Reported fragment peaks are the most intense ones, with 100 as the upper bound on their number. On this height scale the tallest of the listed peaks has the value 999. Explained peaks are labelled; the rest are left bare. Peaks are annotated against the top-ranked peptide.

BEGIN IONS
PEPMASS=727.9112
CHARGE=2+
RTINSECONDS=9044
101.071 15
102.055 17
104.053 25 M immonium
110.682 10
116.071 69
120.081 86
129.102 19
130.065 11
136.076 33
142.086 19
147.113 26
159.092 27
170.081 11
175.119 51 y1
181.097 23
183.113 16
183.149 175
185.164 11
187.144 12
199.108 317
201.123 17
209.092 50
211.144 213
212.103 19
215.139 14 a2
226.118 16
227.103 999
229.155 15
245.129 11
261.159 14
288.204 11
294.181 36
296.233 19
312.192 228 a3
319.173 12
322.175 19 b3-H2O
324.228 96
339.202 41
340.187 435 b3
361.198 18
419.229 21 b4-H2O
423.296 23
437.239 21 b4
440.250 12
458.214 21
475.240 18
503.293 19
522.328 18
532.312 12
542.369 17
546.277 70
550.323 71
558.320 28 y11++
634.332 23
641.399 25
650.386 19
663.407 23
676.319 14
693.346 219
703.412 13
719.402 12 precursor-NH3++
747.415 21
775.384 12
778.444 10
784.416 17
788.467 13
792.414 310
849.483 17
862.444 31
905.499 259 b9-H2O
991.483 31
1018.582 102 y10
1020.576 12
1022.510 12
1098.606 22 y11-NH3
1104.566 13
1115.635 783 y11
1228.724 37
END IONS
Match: [Acetyl]-LSPPGLKMGKATGR
P(correct): 55%
Other candidates: [Acetyl]-LSPPLGKMGKATGR, 30%
These differ by one swap of neighbours.
Measured neutral mass: 1453.808 Da

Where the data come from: Biological source: Dicentrarchus labrax. Sample conditions: material: liver; time: 85 days of feeding. Proteolysis: trypsin. Recorded on Q Exactive.